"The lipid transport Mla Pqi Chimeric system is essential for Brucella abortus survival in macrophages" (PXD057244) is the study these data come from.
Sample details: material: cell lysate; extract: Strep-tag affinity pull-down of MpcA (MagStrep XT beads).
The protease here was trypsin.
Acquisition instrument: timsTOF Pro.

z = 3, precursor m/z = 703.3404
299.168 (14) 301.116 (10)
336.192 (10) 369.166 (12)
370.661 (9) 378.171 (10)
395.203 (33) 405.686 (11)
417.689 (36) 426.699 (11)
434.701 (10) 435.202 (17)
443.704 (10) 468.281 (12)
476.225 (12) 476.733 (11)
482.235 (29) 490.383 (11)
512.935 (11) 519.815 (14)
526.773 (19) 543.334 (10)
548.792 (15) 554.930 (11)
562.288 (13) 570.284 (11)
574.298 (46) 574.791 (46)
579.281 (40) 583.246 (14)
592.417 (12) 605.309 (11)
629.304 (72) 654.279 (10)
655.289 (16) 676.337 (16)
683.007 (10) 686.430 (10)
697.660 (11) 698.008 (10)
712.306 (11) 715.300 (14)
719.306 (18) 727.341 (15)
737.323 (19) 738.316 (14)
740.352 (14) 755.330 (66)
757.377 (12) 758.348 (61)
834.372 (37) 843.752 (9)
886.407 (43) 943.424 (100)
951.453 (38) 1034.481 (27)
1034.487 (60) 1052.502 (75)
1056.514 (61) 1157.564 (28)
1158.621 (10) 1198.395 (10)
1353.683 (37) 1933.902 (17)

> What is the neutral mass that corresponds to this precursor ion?
Neutral mass: 2106.999 Da; formula: (m/z − 1.00728) × 3.

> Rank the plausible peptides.
THTQDATPVTLGQEFSGYR, probability 0.99

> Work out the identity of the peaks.
internal LGQ	299.17
b(7)-H2O++	369.17
b(7)++	378.17
y(3)+	395.20
b(8)-H2O++	417.69
b(8)++	426.70
y(7)-H2O++	434.70
y(7)++	443.70
internal PVTLG	468.28
b(9)++	476.23
y(4)+	482.24
y(10)-H2O++	570.28
b(11)-H2O++	574.30
b(11)-NH3++	574.79
y(10)++	579.28
b(5)+	583.25
y(5)+	629.30
b(6)+	654.28
precursor-NH3+++	697.66
a(7)+	727.34
b(7)-H2O+	737.32
b(7)-NH3+	738.32
b(14)++	740.35
b(7)+	755.33
y(6)+	758.35
b(8)-H2O+	834.37
y(7)+	886.41
y(8)+	943.42
b(9)+	951.45
b(10)-H2O+	1034.49
b(10)+	1052.50
y(9)+	1056.51
y(10)+	1157.56
y(12)+	1353.68
b(18)+	1933.90

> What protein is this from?
Fumarate hydratase class II (fumC, Q579Q3), residues 187 to 205.